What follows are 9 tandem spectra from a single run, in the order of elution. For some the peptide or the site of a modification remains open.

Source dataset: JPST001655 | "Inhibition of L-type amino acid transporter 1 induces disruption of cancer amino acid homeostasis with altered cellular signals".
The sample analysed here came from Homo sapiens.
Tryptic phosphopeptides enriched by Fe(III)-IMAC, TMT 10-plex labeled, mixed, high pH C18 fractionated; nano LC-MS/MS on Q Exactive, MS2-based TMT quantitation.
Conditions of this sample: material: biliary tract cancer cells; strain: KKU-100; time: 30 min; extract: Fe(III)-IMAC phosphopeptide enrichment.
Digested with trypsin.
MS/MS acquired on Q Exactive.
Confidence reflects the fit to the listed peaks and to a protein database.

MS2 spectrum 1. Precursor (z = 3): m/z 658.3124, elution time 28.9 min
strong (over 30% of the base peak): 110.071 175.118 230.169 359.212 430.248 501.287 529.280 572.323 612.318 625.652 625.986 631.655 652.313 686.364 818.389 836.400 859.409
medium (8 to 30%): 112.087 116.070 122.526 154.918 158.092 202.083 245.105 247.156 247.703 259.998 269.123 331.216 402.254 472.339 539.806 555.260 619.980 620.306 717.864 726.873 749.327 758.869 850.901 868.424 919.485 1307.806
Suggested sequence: (tmt)-EAAANTNRPS(ph)PGGHER, 99%
Fragment annotation:
652.313	y6
612.318	b10-H3PO4++
175.118	y1
501.287	b3
110.071	imm H
818.389	y8-H3PO4
230.169	intact tag
625.986	p-H3PO4+++ isotope
686.364	b5
572.323	b4
430.248	b2
359.212	b1
625.652	p-H3PO4+++
529.280	b8++
717.864	b13-H3PO4++
158.092	y1-NH3
758.869	y15-H3PO4++
112.087	imm R-NH3
402.254	a2
331.216	a1
555.260	y5

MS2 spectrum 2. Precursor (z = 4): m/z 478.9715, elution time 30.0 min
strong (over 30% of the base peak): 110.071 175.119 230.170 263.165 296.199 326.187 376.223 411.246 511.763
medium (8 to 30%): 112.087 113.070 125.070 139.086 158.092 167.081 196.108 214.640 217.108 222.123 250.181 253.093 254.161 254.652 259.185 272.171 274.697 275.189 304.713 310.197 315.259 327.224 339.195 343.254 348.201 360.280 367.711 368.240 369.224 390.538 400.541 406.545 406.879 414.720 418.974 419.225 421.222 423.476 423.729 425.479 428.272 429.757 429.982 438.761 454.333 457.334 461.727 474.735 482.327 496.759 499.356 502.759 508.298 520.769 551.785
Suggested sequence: (tmt)-IRHDSS(ph)DTS(ph)PPRR, 45% or (tmt)-IRHDS(ph)SDTS(ph)PPRR, 40%
The fragments leave the site open.
Fragment annotation (best match):
175.119	y1
110.071	imm H
411.246	y3-NH3
376.223	b4++
511.763	b7-H3PO4++
263.165	y4++
230.170	intact tag
112.087	imm R-NH3
482.327	b2-NH3
428.272	y3
250.181	b2++
310.197	b3-NH3++
367.711	b4-NH3++
253.093	int. HD
254.161	int. PR
343.254	b1
348.201	y6-H3PO4++
315.259	a1
499.356	b2
254.652	y4-NH3++
214.640	y3++
158.092	y1-NH3
508.298	y4-NH3

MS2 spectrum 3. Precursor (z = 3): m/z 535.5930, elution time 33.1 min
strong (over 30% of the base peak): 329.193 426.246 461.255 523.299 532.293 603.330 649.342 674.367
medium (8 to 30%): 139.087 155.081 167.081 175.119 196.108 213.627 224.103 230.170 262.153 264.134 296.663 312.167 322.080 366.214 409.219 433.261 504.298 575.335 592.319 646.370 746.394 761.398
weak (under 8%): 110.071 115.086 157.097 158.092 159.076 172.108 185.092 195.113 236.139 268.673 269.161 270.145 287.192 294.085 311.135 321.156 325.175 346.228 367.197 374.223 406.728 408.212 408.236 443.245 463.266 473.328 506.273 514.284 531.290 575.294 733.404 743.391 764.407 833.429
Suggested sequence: (tmt)-GSSAAASPGS(ph)PPPGR, 99%
Fragment annotation:
603.330	b5
532.293	b4
523.299	y5
426.246	y4
674.367	b6
649.342	y7-H3PO4
329.193	y3
461.255	b3
504.298	a4
746.394	y8-H3PO4
575.335	a5
167.081	int. SP-H2O
175.119	y1
296.663	y6-H3PO4++
230.170	intact tag
409.219	y4-NH3
761.398	b7
155.081	int. PG
646.370	a6
213.627	y4++
592.319	y6-H3PO4
312.167	y3-NH3
262.153	y5++
433.261	a3
322.080	int. PGS(ph)
743.391	b7-H2O
374.223	b2
158.092	y1-NH3
733.404	a7
506.273	y5-NH3
443.245	b3-H2O
514.284	b4-H2O
157.097	int. SP-CO
833.429	y9-H3PO4
287.192	b1
408.236	y4-H2O
195.113	int. PP
185.092	int. SP
346.228	a2
325.175	y7-H3PO4++
159.076	int. SA

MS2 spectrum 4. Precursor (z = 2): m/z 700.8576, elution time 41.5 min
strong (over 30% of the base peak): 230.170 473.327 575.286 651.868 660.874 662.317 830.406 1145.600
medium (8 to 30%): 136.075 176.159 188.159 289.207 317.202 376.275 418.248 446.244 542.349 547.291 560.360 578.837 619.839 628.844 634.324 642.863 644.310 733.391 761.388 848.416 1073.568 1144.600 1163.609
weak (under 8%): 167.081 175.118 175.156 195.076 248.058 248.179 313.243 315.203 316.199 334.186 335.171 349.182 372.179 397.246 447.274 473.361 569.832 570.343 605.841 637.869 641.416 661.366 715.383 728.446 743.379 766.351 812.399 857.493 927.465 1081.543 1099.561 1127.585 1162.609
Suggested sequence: (tmt)-SEESVS(ph)PK(tmt), 99%
Fragment annotation:
230.170	intact tag
651.868	p-H3PO4++
473.327	y2
830.406	b6-H3PO4
662.317	b4
575.286	b3
376.275	y1
446.244	b2
317.202	b1
542.349	y3-H3PO4
733.391	a5
289.207	a1
761.388	b5
547.291	a3
418.248	a2
634.324	a4
644.310	b4-H2O
857.493	y6-H3PO4
728.446	y5-H3PO4
641.416	y4-H3PO4
743.379	b5-H2O
927.465	b7-H3PO4

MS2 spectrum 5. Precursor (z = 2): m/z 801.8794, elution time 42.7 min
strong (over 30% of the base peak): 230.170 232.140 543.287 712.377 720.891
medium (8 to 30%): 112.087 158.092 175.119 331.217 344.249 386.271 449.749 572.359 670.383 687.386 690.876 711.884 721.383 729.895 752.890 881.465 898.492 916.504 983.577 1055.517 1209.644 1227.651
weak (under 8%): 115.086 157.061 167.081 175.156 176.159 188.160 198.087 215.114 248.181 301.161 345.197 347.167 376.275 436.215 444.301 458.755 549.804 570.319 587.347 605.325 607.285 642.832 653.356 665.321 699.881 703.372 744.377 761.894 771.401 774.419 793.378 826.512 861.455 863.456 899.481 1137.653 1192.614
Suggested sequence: (tmt)-RSNT(ph)LDIM(ox)DGR, 95%
Fragment annotation:
232.140	y2
543.287	y5-CH4SO
230.170	intact tag
898.492	b6-H3PO4
175.119	y1
670.383	b4-H3PO4
449.749	b6-H3PO4++
158.092	y1-NH3
752.890	p-H3PO4++
386.271	b1
112.087	imm R-NH3
215.114	y2-NH3
347.167	y3
771.401	y7-CH4SO
570.319	b3-NH3
587.347	b3
607.285	y5

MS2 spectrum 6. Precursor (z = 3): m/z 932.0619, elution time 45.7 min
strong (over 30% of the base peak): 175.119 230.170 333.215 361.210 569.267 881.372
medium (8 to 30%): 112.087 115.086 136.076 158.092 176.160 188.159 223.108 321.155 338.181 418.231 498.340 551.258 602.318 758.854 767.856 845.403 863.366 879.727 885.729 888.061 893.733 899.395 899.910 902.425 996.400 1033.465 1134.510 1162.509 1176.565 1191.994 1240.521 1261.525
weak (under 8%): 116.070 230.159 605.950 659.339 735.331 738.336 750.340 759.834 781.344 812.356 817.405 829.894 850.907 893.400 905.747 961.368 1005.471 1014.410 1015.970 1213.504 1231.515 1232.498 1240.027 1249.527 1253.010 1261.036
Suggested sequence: (tmt)-MGPSGGEGMEPERRDS(ph)QDGSSYR, 95%
Fragment annotation:
230.170	intact tag
569.267	y5
175.119	y1
881.372	y14++
361.210	b1
333.215	a1
1162.509	b10
418.231	b2
136.076	imm Y
112.087	imm R-NH3
899.910	b15-NH3++
602.318	b4
902.425	b8
551.258	y5-H2O
845.403	b7
1033.465	b9
338.181	y2
158.092	y1-NH3
321.155	y2-NH3
996.400	y9-H3PO4
1134.510	a10
767.856	y13-H3PO4++
1005.471	a9
817.405	a7
812.356	y7
850.907	b14++
659.339	b5

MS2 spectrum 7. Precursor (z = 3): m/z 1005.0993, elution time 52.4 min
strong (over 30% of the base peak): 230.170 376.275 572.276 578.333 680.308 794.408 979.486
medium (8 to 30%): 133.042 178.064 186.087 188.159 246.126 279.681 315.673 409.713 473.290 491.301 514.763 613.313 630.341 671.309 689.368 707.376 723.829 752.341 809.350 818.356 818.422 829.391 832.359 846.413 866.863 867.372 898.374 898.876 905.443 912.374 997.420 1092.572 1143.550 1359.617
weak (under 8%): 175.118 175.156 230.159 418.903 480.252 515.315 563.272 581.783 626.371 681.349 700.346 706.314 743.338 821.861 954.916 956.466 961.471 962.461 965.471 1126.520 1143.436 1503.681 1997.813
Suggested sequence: (tmt)-ERDSELS(ph)DTDSGC(cam)C(cam)LGQSESDK(tmt), 99%
Fragment annotation:
230.170	intact tag
376.275	y1
572.276	b8-H3PO4++
578.333	y3
794.408	y5
979.486	y7
680.308	b10-H3PO4++
707.376	y4
491.301	y2
133.042	imm C(cam)
1143.550	b8-H3PO4
630.341	b3
315.673	b3++
514.763	b7-H3PO4++
1359.617	b10-H3PO4
613.313	b3-NH3
846.413	b5
832.359	b13-H3PO4++
1092.572	y8
723.829	b11-H3PO4++
912.374	b14-H3PO4++
905.443	y6-NH3
689.368	y4-H2O
818.422	a5
752.341	b12-H3PO4++
829.391	b5-NH3
473.290	y2-H2O
186.087	int. GQ
997.420	b16-H3PO4++
480.252	b6++
962.461	y7-NH3
700.346	b4-NH3
961.471	y7-H2O
515.315	b2
1503.681	b12-H3PO4

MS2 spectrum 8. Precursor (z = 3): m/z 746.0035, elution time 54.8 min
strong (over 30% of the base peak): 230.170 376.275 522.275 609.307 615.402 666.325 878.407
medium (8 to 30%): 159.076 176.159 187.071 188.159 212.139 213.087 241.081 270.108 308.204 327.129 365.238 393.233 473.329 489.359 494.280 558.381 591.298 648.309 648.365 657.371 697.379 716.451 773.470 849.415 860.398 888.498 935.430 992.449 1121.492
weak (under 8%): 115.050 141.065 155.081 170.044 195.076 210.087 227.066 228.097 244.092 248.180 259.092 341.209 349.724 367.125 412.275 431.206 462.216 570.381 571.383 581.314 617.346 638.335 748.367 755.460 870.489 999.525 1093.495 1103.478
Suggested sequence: (tmt)-YESGPDGGEEDGTGS(ph)LK(tmt), 99%
Fragment annotation:
376.275	y1
230.170	intact tag
615.402	y4-H3PO4
666.325	b4
878.407	b6
522.275	b2
609.307	b3
393.233	b1
558.381	y3-H3PO4
992.449	b8
489.359	y2
773.470	y6-H3PO4
213.087	int. PD
935.430	b7
270.108	int. GPD
888.498	y7-H3PO4
308.204	y4-H3PO4++
1121.492	b9
494.280	a2
241.081	int. EE-H2O
716.451	y5-H3PO4
159.076	int. GT
365.238	a1
187.071	int. GE
591.298	b3-H2O
860.398	b6-H2O
327.129	int. GPDG
141.065	int. GT-H2O
1093.495	a9
638.335	a4
581.314	a3
244.092	int. GGE
115.050	int. GG
155.081	int. GP
1103.478	b9-H2O
259.092	int. EE

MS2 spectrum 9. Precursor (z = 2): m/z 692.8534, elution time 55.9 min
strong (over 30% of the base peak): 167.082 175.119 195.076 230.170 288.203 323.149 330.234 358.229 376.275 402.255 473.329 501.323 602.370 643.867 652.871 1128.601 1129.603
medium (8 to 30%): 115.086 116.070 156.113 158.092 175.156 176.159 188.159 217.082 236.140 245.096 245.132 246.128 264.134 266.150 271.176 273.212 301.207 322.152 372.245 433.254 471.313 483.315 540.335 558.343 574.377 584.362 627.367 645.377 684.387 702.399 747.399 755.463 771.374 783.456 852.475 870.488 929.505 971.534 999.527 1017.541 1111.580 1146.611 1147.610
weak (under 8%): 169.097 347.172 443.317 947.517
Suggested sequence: (tmt)-QLSSGVS(ph)EIR, 55% or (tmt)-QLS(ph)SGVSEIR, 35% or (tmt)-QLSS(ph)GVSEIR, 5%
The fragments leave the site open.
Fragment annotation (best match):
230.170	intact tag
288.203	y2
643.867	p-H3PO4++
358.229	b1
175.119	y1
330.234	a1
684.387	b5-H2O
999.527	b8-H3PO4
929.505	y9-H3PO4
271.176	y2-NH3
471.313	b2
558.343	b3
783.456	b6-H2O
870.488	b7-H3PO4
627.367	b4-H2O
540.335	b3-H2O
158.092	y1-NH3
702.399	b5
645.377	b4
443.317	a2